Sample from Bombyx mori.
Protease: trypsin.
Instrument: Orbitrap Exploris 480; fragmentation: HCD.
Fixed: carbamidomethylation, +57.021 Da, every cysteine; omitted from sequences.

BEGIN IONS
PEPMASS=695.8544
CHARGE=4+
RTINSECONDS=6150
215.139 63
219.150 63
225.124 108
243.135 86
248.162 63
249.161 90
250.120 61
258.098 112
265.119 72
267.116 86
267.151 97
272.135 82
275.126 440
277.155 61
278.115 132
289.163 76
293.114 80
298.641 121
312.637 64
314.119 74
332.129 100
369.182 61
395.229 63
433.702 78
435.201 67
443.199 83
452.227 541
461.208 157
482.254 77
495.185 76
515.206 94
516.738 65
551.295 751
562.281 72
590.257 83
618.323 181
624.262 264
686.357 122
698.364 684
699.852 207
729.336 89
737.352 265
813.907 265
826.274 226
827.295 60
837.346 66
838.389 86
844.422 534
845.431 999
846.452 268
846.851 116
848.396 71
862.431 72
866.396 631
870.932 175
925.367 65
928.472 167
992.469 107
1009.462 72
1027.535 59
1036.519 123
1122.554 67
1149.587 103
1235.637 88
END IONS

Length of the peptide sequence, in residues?
It contains 24 residues.

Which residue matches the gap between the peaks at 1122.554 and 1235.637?
For a gap of 113.083, the match is leucine or isoleucine (L/I), with residue mass 113.084.

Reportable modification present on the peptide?
No.

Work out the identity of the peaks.
248.162 y(2) +TK, 395.229 y(3) +F, 482.254 y(4) +S, 686.357 y(6) +GF, 844.422 y(8) +GT, 278.115 b(2) +YN, 1009.462 b(8), 1122.554 b(9) +I, 1235.637 b(10) +I, 618.323 b(10)^2, 699.852 b(11)^2 +Y, 813.907 b(13)^2 +ID, 870.932 b(14)^2 +N, 862.431 b(14)-NH3^2, 250.120 a(2)

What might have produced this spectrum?
YNWALSHHIIYIDNPVGTGFSFTK (very strong)
Likely interfering peptide: HHWYLEPSM(ox)YESDVM(ox)FFVYNR [z=4] - 275.126 b(2), 289.163 y(2), 452.227 y(3), 461.208 b(3), 551.295 y(4), 698.364 y(5), 737.352 b(5), 845.431 y(6), 866.396 b(6), 992.469 y(7)